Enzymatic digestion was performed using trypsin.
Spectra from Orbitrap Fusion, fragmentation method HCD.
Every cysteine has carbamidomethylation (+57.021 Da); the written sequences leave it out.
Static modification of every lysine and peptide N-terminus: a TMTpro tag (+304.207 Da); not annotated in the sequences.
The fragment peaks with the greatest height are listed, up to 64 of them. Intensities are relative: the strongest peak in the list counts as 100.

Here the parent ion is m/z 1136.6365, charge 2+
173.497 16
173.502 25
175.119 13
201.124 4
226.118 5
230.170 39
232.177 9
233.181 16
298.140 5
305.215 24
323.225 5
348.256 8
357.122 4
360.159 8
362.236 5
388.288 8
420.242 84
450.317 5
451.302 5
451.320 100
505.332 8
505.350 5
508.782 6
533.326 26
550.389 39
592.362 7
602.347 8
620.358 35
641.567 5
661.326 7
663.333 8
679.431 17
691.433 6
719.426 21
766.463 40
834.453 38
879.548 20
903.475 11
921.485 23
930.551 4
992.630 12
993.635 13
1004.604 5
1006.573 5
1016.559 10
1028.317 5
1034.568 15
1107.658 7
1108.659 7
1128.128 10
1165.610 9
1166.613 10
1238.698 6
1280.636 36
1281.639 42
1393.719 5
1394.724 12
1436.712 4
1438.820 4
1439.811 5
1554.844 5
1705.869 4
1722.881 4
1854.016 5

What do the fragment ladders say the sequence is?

For precursor m/z 1136.6365 and charge 2+: neutral mass 2271.258 Da.

The y ladder begins at 19.018 (water plus a proton) and is read from the C-terminus:
y1 451.320: +432.302 = K(+304.21)
y2 550.389: +99.069 = V
y3 679.431: +129.042 = E
y4 766.463: +87.032 = S
y5 879.548: +113.085 = L/I
y6 992.630: +113.082 = L/I
y7 1107.658: +115.028 = D
y8 1238.698: +131.040 = M
y10 1438.820: +200.122 = perhaps L/I + S, or T + V (order unknown)
Remainder from the last y ion to MH+: 833.45 = an open gap

Stepping through the b ions from the N-terminus, beginning from a proton (1.007):
b1 420.242: +419.235 = D with the terminal +304.21
b2 533.326: +113.084 = L/I
b3 620.358: +87.032 = S
b4 719.426: +99.068 = V
b5 834.453: +115.027 = D
b6 921.485: +87.032 = S
b7 1034.568: +113.083 = L/I
b8 1165.610: +131.042 = M
b9 1280.636: +115.026 = D
b10 1393.719: +113.083 = L/I
b(n) 1722.881: +329.162 = an open gap
Last b ion to MH+ minus water: 531.37 = perhaps K(+304.21) + V (order unknown)

Peptide match DLSVDSLMDILSEVK; calc. mass 2271.253 Da. The steps do not tell L from I, so the letters chosen there are not shown by the ladders.

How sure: near certain, 99%
Annotation: 451.32 y1; 550.39 y2; 679.43 y3; 766.46 y4; 879.55 y5; 992.63 y6; 1107.66 y7; 1238.70 y8; 1438.82 y10; 420.24 b1; 533.33 b2; 620.36 b3; 719.43 b4; 834.45 b5; 921.49 b6; 1034.57 b7; 1165.61 b8; 1280.64 b9; 1393.72 b10; 1722.88 b13; 602.35 b3-H2O; 903.48 b6-H2O; 1016.56 b7-H2O; 505.33 a2; 592.36 a3; 691.43 a4; 1006.57 a7; 1128.13 precursor-NH3++; 201.12 int. LS; 360.16 int. LMD; 305.22 intact tag; 993.64 y6 13C; 1108.66 y7 13C; 1166.61 b8 13C; 1281.64 b9 13C; 1439.81 y10 13C